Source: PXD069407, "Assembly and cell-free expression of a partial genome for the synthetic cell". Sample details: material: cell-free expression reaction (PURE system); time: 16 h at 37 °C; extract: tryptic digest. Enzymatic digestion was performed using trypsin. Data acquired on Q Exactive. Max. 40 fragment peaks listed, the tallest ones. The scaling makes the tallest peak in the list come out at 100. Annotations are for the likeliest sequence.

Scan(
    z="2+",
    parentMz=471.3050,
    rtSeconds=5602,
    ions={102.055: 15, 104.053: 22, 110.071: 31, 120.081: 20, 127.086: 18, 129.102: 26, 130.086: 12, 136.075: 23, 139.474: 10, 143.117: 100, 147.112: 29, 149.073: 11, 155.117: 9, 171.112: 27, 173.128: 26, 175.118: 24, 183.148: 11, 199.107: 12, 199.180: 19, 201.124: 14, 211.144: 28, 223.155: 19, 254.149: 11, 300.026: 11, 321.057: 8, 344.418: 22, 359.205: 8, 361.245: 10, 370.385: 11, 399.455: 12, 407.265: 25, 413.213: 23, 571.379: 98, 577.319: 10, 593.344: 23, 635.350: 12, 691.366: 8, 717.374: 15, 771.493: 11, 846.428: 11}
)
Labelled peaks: 129.102 y1-H2O | 130.086 y1-NH3 | 143.117 a2 | 147.112 y1 | 171.112 b2 | 254.149 b3-H2O | 361.245 y3 | 571.379 y5 | 771.493 y7
Putative IDs: {"GLTVPLITK": "98%"}
Formula: C44H80N10O12 | Calculated monoisotopic mass: 940.5957 Da | Intensity explained: 39% | Backbone bonds with an ion: 4 of 8 | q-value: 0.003 | Protein match: Tyrosine--tRNA ligase (tyrS, P0AGK0) | Residues: 222-230 | Residues whose order the peaks leave open: G1-L2, T3-V4, P5-L6, I7-T8